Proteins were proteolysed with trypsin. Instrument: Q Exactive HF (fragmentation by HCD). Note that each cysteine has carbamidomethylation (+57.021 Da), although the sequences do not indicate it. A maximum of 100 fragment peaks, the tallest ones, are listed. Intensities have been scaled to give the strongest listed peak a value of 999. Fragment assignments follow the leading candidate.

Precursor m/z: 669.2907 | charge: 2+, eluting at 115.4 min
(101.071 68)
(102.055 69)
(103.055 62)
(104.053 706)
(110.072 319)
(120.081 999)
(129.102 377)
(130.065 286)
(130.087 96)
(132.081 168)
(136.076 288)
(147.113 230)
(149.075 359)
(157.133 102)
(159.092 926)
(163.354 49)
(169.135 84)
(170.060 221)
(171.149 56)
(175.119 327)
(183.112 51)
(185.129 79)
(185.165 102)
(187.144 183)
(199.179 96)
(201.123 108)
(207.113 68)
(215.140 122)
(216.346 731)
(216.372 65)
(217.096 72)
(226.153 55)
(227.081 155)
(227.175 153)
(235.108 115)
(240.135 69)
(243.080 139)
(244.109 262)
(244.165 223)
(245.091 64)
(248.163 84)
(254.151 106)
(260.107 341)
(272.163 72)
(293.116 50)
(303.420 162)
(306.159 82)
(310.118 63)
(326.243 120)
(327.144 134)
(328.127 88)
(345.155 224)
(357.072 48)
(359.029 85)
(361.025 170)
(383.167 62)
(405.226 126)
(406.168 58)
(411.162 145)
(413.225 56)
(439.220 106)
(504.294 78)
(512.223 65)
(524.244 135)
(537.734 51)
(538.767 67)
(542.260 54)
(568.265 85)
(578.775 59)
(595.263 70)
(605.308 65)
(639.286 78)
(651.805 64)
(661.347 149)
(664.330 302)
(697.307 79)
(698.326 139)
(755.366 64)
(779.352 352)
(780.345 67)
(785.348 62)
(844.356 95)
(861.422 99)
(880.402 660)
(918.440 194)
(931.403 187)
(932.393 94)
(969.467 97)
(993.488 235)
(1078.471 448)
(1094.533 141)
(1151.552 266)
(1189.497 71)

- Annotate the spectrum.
  147.113: y1 +K, 439.220: y3 +YE, 568.265: y4 +E, 697.307: y5 +E, 931.403: y7 +SF, 1078.471: y8 +F, 260.107: b2 +MQ, 129.102: y1-H2O, 130.087: y1-NH3, 1189.497: y9-NH3, 595.263: y9-NH3++, 243.080: b2-NH3, 101.071: imm(Q), 102.055: imm(E), 104.053: imm(M), 120.081: imm(F), 136.076: imm(Y)

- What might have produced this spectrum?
  MQFSFEEYEK
Confidence in the match: secure, 99%
Other candidates: none

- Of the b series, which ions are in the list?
  b2.